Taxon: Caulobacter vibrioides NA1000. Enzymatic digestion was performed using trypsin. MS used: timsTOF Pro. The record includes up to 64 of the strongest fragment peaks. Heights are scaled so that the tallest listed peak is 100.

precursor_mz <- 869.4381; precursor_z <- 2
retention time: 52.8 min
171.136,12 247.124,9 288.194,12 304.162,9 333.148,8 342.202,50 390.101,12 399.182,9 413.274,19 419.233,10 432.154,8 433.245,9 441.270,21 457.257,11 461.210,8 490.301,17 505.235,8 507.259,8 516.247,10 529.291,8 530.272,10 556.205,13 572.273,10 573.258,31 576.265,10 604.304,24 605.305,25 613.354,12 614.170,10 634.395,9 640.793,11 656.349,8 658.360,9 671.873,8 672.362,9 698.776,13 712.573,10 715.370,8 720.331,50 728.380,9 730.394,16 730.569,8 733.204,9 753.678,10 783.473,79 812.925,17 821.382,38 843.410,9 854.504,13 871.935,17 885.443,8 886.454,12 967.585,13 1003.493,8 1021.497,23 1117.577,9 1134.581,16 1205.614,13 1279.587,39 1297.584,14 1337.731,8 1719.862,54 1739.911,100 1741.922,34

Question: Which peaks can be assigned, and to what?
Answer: y2 304.162 | y5 573.258 | y6 720.331 | y7 821.382 | y9 1021.497 | y10 1134.581 | y11 1205.614 | b4 419.233 | b6 604.304 | y9-H2O 1003.493 | b5-NH3 516.247

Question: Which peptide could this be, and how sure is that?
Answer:
  TAVFNALSLTFPDGER (99%)

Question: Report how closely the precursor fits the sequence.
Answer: The theoretical value, m/z 869.4440, yields a relative error of -6.7 ppm.